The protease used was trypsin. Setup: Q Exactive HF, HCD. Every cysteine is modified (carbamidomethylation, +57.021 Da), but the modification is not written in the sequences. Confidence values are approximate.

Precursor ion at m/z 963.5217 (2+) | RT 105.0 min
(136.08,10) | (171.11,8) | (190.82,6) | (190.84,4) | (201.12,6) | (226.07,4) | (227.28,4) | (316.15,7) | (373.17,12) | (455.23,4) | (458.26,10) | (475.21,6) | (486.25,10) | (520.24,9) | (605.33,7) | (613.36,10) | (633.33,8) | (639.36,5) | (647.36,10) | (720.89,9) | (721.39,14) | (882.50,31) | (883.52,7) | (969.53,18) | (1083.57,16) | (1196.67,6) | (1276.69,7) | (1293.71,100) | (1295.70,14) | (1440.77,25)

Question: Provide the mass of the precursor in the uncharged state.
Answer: M = (m/z − 1.00728) × 2 = 1925.029 Da.

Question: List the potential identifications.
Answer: {"GLSDIFPLNSPATPEVIR": "high"}

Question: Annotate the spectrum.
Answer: 171.11 is b2, 201.12 is internal LS, 316.15 is internal LSD, 373.17 is b4, 458.26 is a5, 486.25 is b5, 613.36 is y5, 647.36 is y12++, 720.89 is y13++, 721.39 is y13++ isotope, 882.50 is y8, 969.53 is y9, 1083.57 is y10, 1196.67 is y11, 1276.69 is y12-NH3, 1293.71 is y12, 1440.77 is y13

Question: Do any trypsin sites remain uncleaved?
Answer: None.